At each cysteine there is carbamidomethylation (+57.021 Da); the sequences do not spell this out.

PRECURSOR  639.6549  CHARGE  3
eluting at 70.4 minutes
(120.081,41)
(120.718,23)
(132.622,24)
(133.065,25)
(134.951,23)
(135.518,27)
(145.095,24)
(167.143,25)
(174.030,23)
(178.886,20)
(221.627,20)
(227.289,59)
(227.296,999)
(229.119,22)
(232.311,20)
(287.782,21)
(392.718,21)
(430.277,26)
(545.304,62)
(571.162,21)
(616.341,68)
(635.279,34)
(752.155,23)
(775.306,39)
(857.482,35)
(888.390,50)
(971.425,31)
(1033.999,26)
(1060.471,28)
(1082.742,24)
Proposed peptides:
  CDRVDQ(deam)LTAQLADLAAR, probability 0.85
Intensity explained: 18%
Backbone bonds with an ion: 6 of 16
Protein: Vinculin (VCL, P18206)
Protein positions: 545-561
Taxon: Homo sapiens
Residues the ladder does not order: C1-Q6, T8-A9, Q10-L11, L14-R17
Peak identities: y4 at 430.28, y5 at 545.30, y6 at 616.34, b6 at 775.31, y8 at 857.48, b7 at 888.39, b8-H2O at 971.43, b9 at 1060.47

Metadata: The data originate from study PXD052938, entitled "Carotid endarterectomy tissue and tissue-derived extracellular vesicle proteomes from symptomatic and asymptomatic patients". Source organism: Homo sapiens. Protease used: trypsin. Recorded with HCD fragmentation (instrument: Orbitrap Exploris 480).